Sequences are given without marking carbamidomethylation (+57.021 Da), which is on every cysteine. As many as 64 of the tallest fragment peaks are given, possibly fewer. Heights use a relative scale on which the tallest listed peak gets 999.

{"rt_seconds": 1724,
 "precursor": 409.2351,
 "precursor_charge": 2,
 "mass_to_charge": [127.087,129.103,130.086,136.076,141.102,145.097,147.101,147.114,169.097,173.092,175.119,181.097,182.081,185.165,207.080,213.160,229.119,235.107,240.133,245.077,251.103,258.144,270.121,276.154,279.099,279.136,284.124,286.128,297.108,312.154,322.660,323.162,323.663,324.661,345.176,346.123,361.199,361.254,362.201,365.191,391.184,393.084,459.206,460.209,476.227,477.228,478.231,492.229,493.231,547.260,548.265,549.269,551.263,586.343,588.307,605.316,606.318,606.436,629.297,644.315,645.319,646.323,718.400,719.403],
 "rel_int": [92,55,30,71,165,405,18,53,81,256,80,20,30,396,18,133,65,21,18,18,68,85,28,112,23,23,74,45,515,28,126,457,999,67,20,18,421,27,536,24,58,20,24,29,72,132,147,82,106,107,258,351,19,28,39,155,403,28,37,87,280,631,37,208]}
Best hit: VLLTDEK
Probability: 0.90
PTMs: none; Molecular formula: C36H64N8O13; Precursor error: -4.4 ppm; Share of listed intensity explained: 13%; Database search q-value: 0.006; From protein: Leucine aminopeptidase A (lapA, Q2U1F3); Taxon: Aspergillus oryzae; Order taken from the database: none
Peaks accounted for:
129.103 y1-H2O
130.086 y1-NH3
147.114 y1
185.165 a2
213.160 b2
258.144 y2-H2O
276.154 y2
391.184 y3
492.229 y4
605.316 y5
718.400 y6

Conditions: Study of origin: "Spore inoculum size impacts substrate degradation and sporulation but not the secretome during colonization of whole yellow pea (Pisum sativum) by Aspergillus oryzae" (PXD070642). The study covers Lathyrus oleraceus and Aspergillus oryzae RIB40. Sample conditions: material: aqueous extract of colonized pea; time: 7 days; medium: whole yellow pea (solid-state fermentation). Protease: trypsin. Note that the instrument was Orbitrap Exploris 480.